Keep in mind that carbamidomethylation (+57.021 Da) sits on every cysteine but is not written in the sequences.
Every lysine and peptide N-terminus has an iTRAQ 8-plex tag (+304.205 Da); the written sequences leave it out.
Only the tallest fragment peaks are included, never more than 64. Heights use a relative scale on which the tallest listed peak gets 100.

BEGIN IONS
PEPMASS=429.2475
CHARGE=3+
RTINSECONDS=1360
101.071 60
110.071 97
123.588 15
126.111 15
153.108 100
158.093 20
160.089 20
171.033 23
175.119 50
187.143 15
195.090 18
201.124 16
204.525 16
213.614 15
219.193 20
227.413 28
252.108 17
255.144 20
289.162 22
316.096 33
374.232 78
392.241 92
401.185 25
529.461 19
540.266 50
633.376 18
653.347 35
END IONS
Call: SLQLNHNR (99%)
Mods: only the fixed ones; Chemical formula: C47[13C]7H92N19[15N]O16; Matched intensity: 49%; Bonds covered: 6 of 7; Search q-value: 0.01; From protein: Immunoglobulin superfamily containing leucine-rich repeat protein (ISLR, A0A8C2P6L3); Species: Capra hircus; Precursor neutral mass: 1284.721 Da; Order taken from the database: L2-Q3
Peak annotations: 175.119 is y1, 289.162 is y2, 213.614 is y3^2+, 540.266 is y4, 653.347 is y5, 392.241 is b1, 158.093 is y1-17, 252.108 is int. NH, 101.071 is imm. Q, 110.071 is imm. H

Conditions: The specimen is from Capra hircus. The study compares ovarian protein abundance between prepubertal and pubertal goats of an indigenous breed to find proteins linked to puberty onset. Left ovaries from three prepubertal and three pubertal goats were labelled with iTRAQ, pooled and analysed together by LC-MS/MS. Recorded for this sample: strain: Anhui white goat; material: ovary; itraq mix: prepubertal and pubertal ovaries. The digestion used trypsin. MS/MS acquired on Q Exactive HF.